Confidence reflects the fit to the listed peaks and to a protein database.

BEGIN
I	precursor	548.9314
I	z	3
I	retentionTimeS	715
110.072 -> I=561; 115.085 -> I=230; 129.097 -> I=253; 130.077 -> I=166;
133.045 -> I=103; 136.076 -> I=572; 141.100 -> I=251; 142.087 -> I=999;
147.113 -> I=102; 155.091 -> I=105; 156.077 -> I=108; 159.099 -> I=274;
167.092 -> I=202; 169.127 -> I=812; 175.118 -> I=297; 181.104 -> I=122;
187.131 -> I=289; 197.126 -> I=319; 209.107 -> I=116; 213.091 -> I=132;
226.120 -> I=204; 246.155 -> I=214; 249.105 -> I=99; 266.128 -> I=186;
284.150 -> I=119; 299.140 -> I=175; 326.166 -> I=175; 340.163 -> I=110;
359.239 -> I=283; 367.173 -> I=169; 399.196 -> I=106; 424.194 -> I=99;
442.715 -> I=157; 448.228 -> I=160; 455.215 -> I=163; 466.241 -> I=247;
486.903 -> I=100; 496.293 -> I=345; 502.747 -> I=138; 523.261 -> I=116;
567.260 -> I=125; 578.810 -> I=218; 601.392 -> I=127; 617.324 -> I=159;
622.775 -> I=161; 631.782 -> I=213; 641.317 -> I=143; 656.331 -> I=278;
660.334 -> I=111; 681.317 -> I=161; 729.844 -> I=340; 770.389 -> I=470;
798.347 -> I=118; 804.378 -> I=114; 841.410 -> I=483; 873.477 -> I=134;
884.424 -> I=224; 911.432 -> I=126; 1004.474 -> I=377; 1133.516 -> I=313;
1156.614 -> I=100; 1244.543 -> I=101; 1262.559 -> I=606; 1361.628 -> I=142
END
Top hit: K(cm)PVEEYANC(cam)HLAR, 75%
Precursor neutral mass: 1643.772 Da
Annotation: {"immonium H": 110.07, "immonium C(cam)": 133.05, "immonium Y": 136.08, "y1+": 175.12, "y2+": 246.16, "y3+": 359.24, "PVEE internal": 455.22, "y9++": 567.26, "y10-H2O++": 622.78, "y10++": 631.78, "b5+": 641.32, "y5+": 656.33, "y11++": 681.32, "y12++": 729.84, "b6+": 804.38, "y7+": 841.41, "y8+": 1004.47, "y9+": 1133.52, "y10-H2O+": 1244.54, "y10+": 1262.56, "y11+": 1361.63}

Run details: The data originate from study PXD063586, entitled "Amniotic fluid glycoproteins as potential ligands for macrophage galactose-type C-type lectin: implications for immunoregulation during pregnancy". The biological material was derived from Homo sapiens. Conditions of this sample: material: amniotic fluid. Enzyme: trypsin. Recorded on Orbitrap Exploris 480.